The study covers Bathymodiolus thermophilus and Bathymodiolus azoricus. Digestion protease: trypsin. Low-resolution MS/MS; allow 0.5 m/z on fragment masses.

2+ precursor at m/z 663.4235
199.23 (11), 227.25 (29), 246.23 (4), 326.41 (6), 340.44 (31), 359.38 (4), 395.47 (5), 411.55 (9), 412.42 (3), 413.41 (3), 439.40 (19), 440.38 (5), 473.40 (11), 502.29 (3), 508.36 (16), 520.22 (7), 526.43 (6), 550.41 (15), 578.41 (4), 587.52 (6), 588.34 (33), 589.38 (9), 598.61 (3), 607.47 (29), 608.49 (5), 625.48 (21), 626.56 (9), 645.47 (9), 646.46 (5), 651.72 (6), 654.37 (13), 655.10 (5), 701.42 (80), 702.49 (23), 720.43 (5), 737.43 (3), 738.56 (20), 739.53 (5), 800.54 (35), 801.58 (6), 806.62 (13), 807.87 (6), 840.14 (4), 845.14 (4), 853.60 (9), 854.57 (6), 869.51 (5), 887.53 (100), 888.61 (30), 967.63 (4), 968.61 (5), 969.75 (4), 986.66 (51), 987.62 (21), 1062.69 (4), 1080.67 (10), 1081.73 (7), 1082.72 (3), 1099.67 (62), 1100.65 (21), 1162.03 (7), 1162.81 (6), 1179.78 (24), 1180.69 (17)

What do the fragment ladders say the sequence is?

Taking the precursor at m/z 663.4235 with its charge of 2+, we get a neutral mass of 1324.832 Da.

y ladder from the C-terminus, baseline water + proton = 19.018:
y2 246.23: +227.21 = a gap that could be A + R, or K/Q + V, or L/I + N
y3 359.38: +113.15 = L/I
y4 473.40: +114.02 = N
y5 588.34: +114.94 = D
y6 701.42: +113.08 = L/I
y7 800.54: +99.12 = V
y8 887.53: +86.99 = S
y9 986.66: +99.13 = V
y10 1099.67: +113.01 = L/I
What remains between the final y ion and the whole peptide (MH+)? 226.17 = a gap that could be E + P, or L/I + L/I

b ladder, read from the N-terminal end, beginning with a proton (1.007):
b2 227.25: +226.24 = a gap that could be E + P, or L/I + L/I
b3 340.44: +113.19 = L/I
b4 439.40: +98.96 = V
b5 526.43: +87.03 = S
b6 625.48: +99.05 = V
b7 738.56: +113.08 = L/I
b8 853.60: +115.04 = D
b9 967.63: +114.03 = N
b10 1080.67: +113.04 = L/I
b11 1179.78: +99.11 = V
From the end of the b ladder to the whole peptide (MH+, less water): 128.05 = K/Q

Putting the steps together: [gap 226.24]LVSVLDNLV(K/Q). This is not a full sequence. Any L could be I.

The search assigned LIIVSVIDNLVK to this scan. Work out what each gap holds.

226.24 = LI (calculated 226.168)
Peptide mass: 1324.833 Da (calculated).

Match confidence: 99%
Ion assignments: y2 (246.23), y3 (359.38), y4 (473.40), y5 (588.34), y6 (701.42), y7 (800.54), y8 (887.53), y9 (986.66), y10 (1099.67), y10^2+ (550.41), b2 (227.25), b3 (340.44), b4 (439.40), b5 (526.43), b6 (625.48), b7 (738.56), b8 (853.60), b9 (967.63), b10 (1080.67), b11 (1179.78), y8-H2O (869.51), y9-H2O (968.61), b5-H2O (508.36), b6-H2O (607.47), b10-H2O (1062.69), a2 (199.23), parent-H2O^2+ (654.37), b4 M+1 (440.38), y5 M+1 (589.38), b6 M+1 (626.56), y6 M+1 (702.49), b7 M+1 (739.53), y7 M+1 (801.58), b8 M+1 (854.57), y8 M+1 (888.61), y9-H2O M+1 (969.75), y9 M+1 (987.62), y10 M+1 (1100.65), b11 M+1 (1180.69)